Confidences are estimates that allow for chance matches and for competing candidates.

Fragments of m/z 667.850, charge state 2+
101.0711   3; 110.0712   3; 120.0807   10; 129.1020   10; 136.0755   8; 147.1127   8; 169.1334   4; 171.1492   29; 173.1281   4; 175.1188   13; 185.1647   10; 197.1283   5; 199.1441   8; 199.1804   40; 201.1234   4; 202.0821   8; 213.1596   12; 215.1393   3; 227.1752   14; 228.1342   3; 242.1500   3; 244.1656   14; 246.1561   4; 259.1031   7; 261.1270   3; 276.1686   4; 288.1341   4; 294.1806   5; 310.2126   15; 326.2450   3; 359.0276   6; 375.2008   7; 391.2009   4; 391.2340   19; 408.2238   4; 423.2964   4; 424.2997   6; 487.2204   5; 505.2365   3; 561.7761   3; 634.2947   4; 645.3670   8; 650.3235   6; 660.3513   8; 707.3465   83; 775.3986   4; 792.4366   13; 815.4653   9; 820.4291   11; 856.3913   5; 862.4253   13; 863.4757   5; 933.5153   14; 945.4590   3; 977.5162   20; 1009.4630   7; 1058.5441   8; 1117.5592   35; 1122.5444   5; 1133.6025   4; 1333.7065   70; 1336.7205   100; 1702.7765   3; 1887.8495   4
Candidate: LVLM[+15.9949]SATLDAER (90%)
Modified residues: oxidation on M4; Formula: C56H99N15O20S; Bonds covered: 6 of 11; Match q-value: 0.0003; Measured neutral mass: 1333.685 Da; Order taken from the database: L1-V2, A6-D9, A10-E11
Marked peaks:
101.0711   3 unassigned; 110.0712   3 unassigned; 120.0807   10 unassigned; 129.1020   10 unassigned; 136.0755   8 unassigned; 147.1127   8 unassigned; 169.1334   4 unassigned; 171.1492   29 unassigned; 173.1281   4 unassigned; 175.1188   13 y1; 185.1647   10 a2; 197.1283   5 unassigned; 199.1441   8 unassigned; 199.1804   40 unassigned; 201.1234   4 unassigned; 202.0821   8 unassigned; 213.1596   12 b2; 215.1393   3 unassigned; 227.1752   14 unassigned; 228.1342   3 unassigned; 242.1500   3 unassigned; 244.1656   14 unassigned; 246.1561   4 unassigned; 259.1031   7 unassigned; 261.1270   3 unassigned; 276.1686   4 unassigned; 288.1341   4 unassigned; 294.1806   5 unassigned; 310.2126   15 unassigned; 326.2450   3 b3; 359.0276   6 unassigned; 375.2008   7 y3; 391.2009   4 unassigned; 391.2340   19 unassigned; 408.2238   4 unassigned; 423.2964   4 unassigned; 424.2997   6 unassigned; 487.2204   5 unassigned; 505.2365   3 y9++; 561.7761   3 y10++; 634.2947   4 unassigned; 645.3670   8 unassigned; 650.3235   6 unassigned; 660.3513   8 unassigned; 707.3465   83 unassigned; 775.3986   4 y7; 792.4366   13 unassigned; 815.4653   9 unassigned; 820.4291   11 unassigned; 856.3913   5 unassigned; 862.4253   13 y8; 863.4757   5 unassigned; 933.5153   14 unassigned; 945.4590   3 y9-CH4SO; 977.5162   20 unassigned; 1009.4630   7 y9; 1058.5441   8 y10-CH4SO; 1117.5592   35 unassigned; 1122.5444   5 y10; 1133.6025   4 unassigned; 1333.7065   70 unassigned; 1336.7205   100 unassigned; 1702.7765   3 unassigned; 1887.8495   4 unassigned

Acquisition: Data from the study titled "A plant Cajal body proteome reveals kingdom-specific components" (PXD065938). Sample species: Nicotiana benthamiana. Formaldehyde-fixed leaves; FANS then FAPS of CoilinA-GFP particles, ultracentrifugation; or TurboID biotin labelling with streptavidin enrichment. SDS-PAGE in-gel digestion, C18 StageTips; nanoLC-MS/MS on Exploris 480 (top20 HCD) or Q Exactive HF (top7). Experimental condition: material: leaf nuclear fractions and isolated Cajal bodies; extract: fluorescence-activated sorted nuclei and particles, crosslink reversed; method: label-free, Orbitrap Exploris 480, top20 HCD; pooled peak list. The proteins underwent trypsin digestion. The peak lists were processed by MaxQuant, which moves fragments of known charge to their 1+ m/z.